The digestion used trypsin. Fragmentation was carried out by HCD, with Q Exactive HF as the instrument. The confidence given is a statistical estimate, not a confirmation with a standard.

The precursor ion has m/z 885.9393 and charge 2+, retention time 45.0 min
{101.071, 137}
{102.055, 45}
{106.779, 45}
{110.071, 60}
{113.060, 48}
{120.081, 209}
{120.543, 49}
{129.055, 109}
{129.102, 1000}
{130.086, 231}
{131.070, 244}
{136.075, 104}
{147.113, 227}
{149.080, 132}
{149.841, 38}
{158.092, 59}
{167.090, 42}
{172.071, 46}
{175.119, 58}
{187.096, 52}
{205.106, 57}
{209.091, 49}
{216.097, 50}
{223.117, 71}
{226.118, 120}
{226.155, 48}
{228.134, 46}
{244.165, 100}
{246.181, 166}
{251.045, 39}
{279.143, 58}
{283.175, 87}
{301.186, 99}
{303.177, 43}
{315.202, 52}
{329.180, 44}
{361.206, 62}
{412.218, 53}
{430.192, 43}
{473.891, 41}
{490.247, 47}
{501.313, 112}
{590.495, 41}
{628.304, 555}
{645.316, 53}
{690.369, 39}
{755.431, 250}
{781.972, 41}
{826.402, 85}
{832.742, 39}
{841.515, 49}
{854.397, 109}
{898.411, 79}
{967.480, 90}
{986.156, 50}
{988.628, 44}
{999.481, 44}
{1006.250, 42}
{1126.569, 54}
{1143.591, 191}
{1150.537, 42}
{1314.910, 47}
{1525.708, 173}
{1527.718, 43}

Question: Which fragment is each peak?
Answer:
147.11: y1 +K
246.18: y2 +V
361.21: y3 +D
490.25: y4 +E
690.37: y6 +SI
1143.59: y10
628.30: b5
854.40: b7 +PE
967.48: b8 +I
1525.71: b13
129.10: y1-H2O
130.09: y1-NH3
1126.57: y10-NH3
1150.54: b10-H2O
826.40: a7
102.06: immonium E

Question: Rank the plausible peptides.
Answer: NRIEDPEINSIEDVK [fairly confident, 90%]

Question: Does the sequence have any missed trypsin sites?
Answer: Number missed: 1, directly after R2.